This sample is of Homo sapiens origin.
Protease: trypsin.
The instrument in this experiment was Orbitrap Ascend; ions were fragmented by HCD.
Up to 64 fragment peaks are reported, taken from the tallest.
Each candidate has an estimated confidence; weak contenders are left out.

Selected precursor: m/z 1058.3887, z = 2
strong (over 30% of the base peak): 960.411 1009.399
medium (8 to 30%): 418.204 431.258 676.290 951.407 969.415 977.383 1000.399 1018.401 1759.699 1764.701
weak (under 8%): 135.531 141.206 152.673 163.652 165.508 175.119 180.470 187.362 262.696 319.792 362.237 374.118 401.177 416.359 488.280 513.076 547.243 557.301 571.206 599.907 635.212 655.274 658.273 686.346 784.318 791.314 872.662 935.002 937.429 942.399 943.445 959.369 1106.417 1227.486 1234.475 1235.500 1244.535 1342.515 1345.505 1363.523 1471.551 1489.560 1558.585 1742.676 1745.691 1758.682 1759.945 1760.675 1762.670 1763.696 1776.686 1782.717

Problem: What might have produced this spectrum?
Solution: {"(tmtpro)-GS(ph)GS(ph)EQEGEDEEGGER": "confident, 99%"}

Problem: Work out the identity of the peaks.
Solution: p-98^2 at 1009.399 | y6 at 676.290 | y9 at 977.383 | y4 at 418.204 | b2-98 at 431.258 | y7 at 791.314 | y12 at 1363.523 | y1 at 175.119 | y14-98 at 1489.560 | b10-98 at 1342.515 | y10 at 1106.417 | y11 at 1234.475 | b3-98 at 488.280 | y6-18 at 658.273 | b4-98 at 655.274 | y5 at 547.243 | y9-18 at 959.369 | y4-17 at 401.177 | y12-18 at 1345.505 | b5-98 at 784.318 | b9-98 at 1227.486 | b1 at 362.237 | internal EDE at 374.118 | b11-98 at 1471.551